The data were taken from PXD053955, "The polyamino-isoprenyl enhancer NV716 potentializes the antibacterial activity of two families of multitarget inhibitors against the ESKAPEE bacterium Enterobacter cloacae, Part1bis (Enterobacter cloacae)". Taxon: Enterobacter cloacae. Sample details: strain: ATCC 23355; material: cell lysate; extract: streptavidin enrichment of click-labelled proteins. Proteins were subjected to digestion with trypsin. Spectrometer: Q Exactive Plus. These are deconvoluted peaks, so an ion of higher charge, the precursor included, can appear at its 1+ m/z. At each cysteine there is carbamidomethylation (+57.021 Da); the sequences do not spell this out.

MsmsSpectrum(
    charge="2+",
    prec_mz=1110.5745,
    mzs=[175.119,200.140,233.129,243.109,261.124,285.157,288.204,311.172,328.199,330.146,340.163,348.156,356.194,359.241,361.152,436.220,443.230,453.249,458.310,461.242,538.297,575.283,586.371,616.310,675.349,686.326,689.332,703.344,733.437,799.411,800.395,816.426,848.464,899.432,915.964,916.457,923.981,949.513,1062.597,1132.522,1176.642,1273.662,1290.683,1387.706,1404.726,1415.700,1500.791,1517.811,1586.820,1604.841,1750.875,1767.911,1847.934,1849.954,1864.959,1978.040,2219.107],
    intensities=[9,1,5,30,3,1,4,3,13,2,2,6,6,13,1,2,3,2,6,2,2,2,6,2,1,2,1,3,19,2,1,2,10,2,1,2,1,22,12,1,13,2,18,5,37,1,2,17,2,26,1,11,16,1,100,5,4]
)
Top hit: AGNLPYSLNNNLTDFQVAIR
Probability correct: 99%
Mods: none; Elemental formula: C98H154N28O31; Cleavages seen: 17 of 19; From protein: DNA (cytosine-5-)-methyltransferase (HWQ14_02125, A0A7H8U9X6); Position in protein: 216-235; Taxon: Enterobacter cloacae; Precursor neutral mass: 2219.134 Da; Order not fixed by the main ion series: A1-N3
Peak identities:
* 1864.959 = y16
* 1404.726 = y12
* 243.109 = b3
* 1604.841 = y14
* 949.513 = y8
* 733.437 = y6
* 1290.683 = y11
* 1517.811 = y13
* 1847.934 = y16-NH3
* 359.241 = y3
* 328.199 = a4
* 1176.642 = y10
* 1062.597 = y9
* 1767.911 = y15
* 848.464 = y7
* 175.119 = y1
* 348.156 = internal-PYS
* 356.194 = b4
* 458.310 = y4
* 586.371 = y5
* 1387.706 = y12-NH3
* 233.129 = internal-PY-CO
* 1978.040 = y17
* 288.204 = y2
* 261.124 = internal-PY
* 703.344 = b7
* 330.146 = internal-PYS-H2O
* 816.426 = b8
* 1586.820 = y14-H2O
* 575.283 = internal-PYSLN
* 616.310 = b6
* 453.249 = b5
* 436.220 = b5-NH3
* 1273.662 = y11-NH3
* 461.242 = internal-LPYS
* 1500.791 = y13-NH3
* 923.981 = y16-H2O 2+
* 1750.875 = y15-NH3
* 675.349 = a7
* 285.157 = internal-GNL